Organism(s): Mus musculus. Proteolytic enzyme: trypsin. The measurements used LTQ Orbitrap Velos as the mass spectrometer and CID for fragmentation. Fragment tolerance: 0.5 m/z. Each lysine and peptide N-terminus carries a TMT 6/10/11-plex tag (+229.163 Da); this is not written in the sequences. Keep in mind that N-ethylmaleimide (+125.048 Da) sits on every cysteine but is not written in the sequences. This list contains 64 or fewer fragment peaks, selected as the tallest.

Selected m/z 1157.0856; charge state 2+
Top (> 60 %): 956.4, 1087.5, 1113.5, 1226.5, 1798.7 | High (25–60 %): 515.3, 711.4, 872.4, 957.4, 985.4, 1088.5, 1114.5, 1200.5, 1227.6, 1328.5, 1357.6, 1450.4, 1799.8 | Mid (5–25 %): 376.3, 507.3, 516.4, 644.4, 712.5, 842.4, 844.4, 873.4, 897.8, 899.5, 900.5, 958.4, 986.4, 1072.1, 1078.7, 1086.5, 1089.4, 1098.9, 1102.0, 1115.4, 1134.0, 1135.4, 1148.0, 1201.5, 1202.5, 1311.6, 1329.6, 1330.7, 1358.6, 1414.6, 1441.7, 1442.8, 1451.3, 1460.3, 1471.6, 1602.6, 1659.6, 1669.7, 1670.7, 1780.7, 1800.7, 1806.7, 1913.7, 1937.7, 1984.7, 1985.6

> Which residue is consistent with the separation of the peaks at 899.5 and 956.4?
Here the gap is 56.9, a match for glycine (G) with its residue mass of 57.0.

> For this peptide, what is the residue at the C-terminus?
Lysine (K).

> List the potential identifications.
  VADECIQIMGGMGFMK, 99%

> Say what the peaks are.
376.3 [y1 +K] | 507.3 [y2 +M] | 711.4 [y4 +GF] | 842.4 [y5 +M] | 899.5 [y6 +G] | 956.4 [y7 +G] | 1087.5 [y8 +M] | 1200.5 [y9 +I] | 1328.5 [y10 +Q] | 1441.7 [y11 +I] | 1669.7 [y12 +C] | 1798.7 [y13 +E] | 1913.7 [y14 +D] | 515.3 [b3 +VAD] | 872.4 [b5 +EC] | 985.4 [b6 +I] | 1113.5 [b7 +Q] | 1226.5 [b8 +I] | 1357.6 [b9 +M] | 1414.6 [b10 +G] | 1471.6 [b11 +G] | 1602.6 [b12 +M] | 1659.6 [b13 +G] | 1806.7 [b14 +F] | 1937.7 [b15 +M] | 1311.6 [y10-NH3] | 1780.7 [y13-H2O] | 844.4 [a5] | 1148.0 [prec-H2O^2] | 516.4 [b3+i] | 712.5 [y4+i] | 873.4 [b5+i] | 900.5 [y6+i] | 957.4 [y7+i] | 986.4 [b6+i] | 1088.5 [y8+i] | 1114.5 [b7+i] | 1201.5 [y9+i] | 1227.6 [b8+i] | 1329.6 [y10+i] | 1358.6 [b9+i] | 1442.8 [y11+i] | 1670.7 [y12+i] | 1799.8 [y13+i]

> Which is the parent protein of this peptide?
Very long-chain specific acyl-CoA dehydrogenase, mitochondrial (Acadvl, P50544), residues 430 to 445.

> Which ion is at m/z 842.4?
The peak at m/z 842.4 is the ion y5, which here means the last 5 residues (MGFMK), charge 1+.

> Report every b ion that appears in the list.
b3, b5, b6, b7, b8, b9, b10, b11, b12, b13, b14 and b15.